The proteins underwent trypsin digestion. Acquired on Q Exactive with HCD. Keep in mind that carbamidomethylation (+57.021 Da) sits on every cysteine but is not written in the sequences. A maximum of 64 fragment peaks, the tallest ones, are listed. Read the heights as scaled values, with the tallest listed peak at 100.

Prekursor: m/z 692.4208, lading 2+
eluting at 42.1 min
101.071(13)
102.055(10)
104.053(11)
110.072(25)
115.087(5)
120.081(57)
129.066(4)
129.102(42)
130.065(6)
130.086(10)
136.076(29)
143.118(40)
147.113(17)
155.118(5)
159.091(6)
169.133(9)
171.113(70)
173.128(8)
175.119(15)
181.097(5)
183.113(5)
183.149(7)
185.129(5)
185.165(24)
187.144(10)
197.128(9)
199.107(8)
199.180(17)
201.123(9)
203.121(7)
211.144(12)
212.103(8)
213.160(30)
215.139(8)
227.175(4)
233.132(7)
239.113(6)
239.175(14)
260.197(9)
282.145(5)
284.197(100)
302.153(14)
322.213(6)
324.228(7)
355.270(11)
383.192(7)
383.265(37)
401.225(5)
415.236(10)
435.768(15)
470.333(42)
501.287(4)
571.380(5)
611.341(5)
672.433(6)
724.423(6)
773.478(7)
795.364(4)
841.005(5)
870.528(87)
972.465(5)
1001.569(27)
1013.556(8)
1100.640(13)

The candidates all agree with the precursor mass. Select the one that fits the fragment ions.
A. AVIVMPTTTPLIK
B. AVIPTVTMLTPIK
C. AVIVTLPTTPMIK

Option: A; peptide: AVIVMPTTTPLIK. The matched b and y ions number 14 for A, 6 for B and 8 for C.

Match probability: 0.99
Fragment annotation:
m/z 104.053: immonium M
m/z 129.102: y1-H2O
m/z 130.086: y1-NH3
m/z 143.118: a2
m/z 147.113: y1
m/z 171.113: b2
m/z 181.097: int PT-H2O
m/z 183.149: int PL-CO
m/z 185.165: int VI-CO
m/z 199.107: int PT
m/z 199.180: int LI-CO
m/z 211.144: int PL
m/z 213.160: int VI
m/z 227.175: int LI
m/z 260.197: y2
m/z 284.197: b3
m/z 324.228: int PLI
m/z 355.270: y3-H2O
m/z 383.265: b4
m/z 435.768: y8++
m/z 470.333: y4
m/z 501.287: y9++
m/z 571.380: y5
m/z 611.341: int PTTTPL
m/z 672.433: y6
m/z 773.478: y7
m/z 870.528: y8
m/z 1001.569: y9
m/z 1100.640: y10